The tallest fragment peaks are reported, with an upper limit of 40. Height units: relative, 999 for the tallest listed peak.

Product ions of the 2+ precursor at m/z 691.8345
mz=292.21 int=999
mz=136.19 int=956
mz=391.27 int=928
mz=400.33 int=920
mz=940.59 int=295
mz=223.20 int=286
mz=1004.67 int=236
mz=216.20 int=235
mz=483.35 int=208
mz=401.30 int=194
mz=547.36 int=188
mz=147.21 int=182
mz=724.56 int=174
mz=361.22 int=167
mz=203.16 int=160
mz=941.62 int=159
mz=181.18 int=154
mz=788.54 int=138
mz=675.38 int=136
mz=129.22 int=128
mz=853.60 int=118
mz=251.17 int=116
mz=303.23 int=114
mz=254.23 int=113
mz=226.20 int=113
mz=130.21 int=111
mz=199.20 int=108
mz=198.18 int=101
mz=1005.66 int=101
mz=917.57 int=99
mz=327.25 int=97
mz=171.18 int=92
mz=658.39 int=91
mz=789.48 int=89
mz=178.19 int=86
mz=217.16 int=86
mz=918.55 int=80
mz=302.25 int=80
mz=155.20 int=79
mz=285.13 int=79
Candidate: YSQSELQM(+15.99)PGVK (firm)
PTMs: oxidation on M8
Monoisotopic mass: 1381.6548 Da
Mass error: -0.2 ppm
Explained intensity: 37%
Cleavages seen: 9 of 11
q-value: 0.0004
Source protein: Hexamerin 70c (Hex70c, A0A8U1C2Y4)
Species: Apis mellifera
Measured neutral mass: 1381.654 Da
Peptide ends: one end was not made by the enzyme
Explained peaks:
129.22  y1-H2O
147.21  y1
223.20  a2
251.17  b2
285.13  y3-H2O
303.23  y3
361.22  b3-H2O
400.33  y4
401.30  y4 isotope
547.36  y5
658.39  y6-NH3
675.38  y6
788.54  y7
789.48  y7 isotope
917.57  y8
1004.67  y9
1005.66  y9 isotope

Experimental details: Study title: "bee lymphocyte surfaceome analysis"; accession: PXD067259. The sample under study is from Apis mellifera. Experimental condition: material: hemocytes; extract: cell-surface tryptic shaving peptides. enzyme=trypsin. Mass spectrometer Orbitrap Exploris 240, fragmentation HCD. Fragment tolerance: 0.5 m/z.